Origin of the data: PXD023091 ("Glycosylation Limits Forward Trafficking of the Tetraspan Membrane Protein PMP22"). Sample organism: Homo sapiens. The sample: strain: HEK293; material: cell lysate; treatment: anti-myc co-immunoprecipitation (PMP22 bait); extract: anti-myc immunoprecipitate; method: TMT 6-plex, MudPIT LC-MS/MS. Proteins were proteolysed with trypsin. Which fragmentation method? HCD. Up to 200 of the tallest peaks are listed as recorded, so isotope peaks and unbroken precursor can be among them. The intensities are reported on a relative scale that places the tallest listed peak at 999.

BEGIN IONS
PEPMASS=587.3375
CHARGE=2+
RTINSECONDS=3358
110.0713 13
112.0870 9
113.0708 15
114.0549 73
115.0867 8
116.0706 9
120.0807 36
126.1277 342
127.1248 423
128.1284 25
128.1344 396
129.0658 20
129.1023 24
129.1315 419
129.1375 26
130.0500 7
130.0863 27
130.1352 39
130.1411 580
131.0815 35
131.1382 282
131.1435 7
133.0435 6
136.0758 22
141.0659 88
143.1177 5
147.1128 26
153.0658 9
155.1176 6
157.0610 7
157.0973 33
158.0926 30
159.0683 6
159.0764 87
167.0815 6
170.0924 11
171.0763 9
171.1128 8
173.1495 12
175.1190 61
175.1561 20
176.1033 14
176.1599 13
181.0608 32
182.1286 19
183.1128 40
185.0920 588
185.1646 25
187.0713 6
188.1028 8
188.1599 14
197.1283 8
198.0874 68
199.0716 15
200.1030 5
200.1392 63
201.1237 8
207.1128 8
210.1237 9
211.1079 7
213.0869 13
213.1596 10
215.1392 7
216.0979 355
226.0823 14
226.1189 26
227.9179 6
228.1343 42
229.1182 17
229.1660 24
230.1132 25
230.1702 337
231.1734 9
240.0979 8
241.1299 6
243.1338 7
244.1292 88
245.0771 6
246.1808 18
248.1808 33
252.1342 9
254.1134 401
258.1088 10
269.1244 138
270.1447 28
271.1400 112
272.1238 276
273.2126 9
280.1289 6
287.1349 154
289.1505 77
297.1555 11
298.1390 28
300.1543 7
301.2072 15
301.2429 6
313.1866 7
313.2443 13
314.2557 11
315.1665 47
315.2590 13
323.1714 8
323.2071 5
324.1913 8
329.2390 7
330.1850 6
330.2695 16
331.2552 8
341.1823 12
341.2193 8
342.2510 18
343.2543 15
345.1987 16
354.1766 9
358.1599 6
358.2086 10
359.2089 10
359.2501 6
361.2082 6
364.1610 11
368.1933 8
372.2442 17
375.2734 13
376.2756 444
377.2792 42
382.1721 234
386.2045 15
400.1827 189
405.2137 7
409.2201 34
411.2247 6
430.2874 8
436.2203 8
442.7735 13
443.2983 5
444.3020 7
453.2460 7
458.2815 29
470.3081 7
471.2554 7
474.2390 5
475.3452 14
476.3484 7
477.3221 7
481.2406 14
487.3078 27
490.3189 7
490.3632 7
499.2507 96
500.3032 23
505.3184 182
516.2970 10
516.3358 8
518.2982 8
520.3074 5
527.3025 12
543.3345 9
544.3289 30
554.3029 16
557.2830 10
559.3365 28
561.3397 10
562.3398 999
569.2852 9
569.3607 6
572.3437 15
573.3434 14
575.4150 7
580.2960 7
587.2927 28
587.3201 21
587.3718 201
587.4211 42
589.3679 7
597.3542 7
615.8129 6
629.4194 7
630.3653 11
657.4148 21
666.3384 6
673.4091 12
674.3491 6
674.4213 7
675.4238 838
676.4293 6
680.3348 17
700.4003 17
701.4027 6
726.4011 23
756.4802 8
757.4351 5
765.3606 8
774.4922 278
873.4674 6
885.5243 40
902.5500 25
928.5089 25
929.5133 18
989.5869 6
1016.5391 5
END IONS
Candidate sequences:
* [+42.0106]-AASQVLGEK[+229.1629] | almost certain
Theoretical neutral mass: 1172.6604 Da; Mass error: +0.0 ppm; Matched intensity: 80%; Bond coverage: 8 of 8; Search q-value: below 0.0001; Organism: Homo sapiens; Neutral mass: 1172.660 Da; Order not fixed by the main ion series: none
Fragment ions: 376.28 -> y1, 505.32 -> y2, 562.34 -> y3, 675.42 -> y4, 774.49 -> y5, 902.55 -> y6, 989.59 -> y7, 114.05 -> b1, 185.09 -> b2, 272.12 -> b3, 400.18 -> b4, 499.25 -> b5, 359.25 -> y1-NH3, 487.31 -> y2-H2O, 544.33 -> y3-H2O, 657.41 -> y4-H2O, 756.48 -> y5-H2O, 885.52 -> y6-NH3, 442.77 -> y6-H2O(2+), 167.08 -> b2-H2O, 254.11 -> b3-H2O, 382.17 -> b4-H2O, 481.24 -> b5-H2O, 157.10 -> a2, 244.13 -> a3, 471.26 -> a5, 131.08 -> AS-CO internal, 141.07 -> AS-H2O internal, 143.12 -> LG-CO internal, 159.08 -> AS internal, 171.11 -> LG internal, 185.16 -> VL-CO internal, 187.07 -> GE internal, 188.10 -> SQ-CO internal, 198.09 -> SQ-H2O internal, 200.14 -> QV-CO internal, 213.16 -> VL internal, 216.10 -> SQ internal, 228.13 -> QV internal, 269.12 -> ASQ-H2O internal, 287.13 -> ASQ internal, 297.16 -> SQV-H2O internal, 300.15 -> LGE internal, 315.17 -> SQV internal, 341.22 -> QVL internal, 386.20 -> ASQV internal, 230.17 -> tag ion, 126.13 -> tag reporter, 127.12 -> tag reporter, 128.13 -> tag reporter, 128.13 -> tag reporter, 129.13 -> tag reporter, 129.14 -> tag reporter, 130.14 -> tag reporter, 130.14 -> tag reporter, 131.14 -> tag reporter, 131.14 -> tag reporter, 231.17 -> tag ion isotope, 377.28 -> y1 isotope, 676.43 -> y4 isotope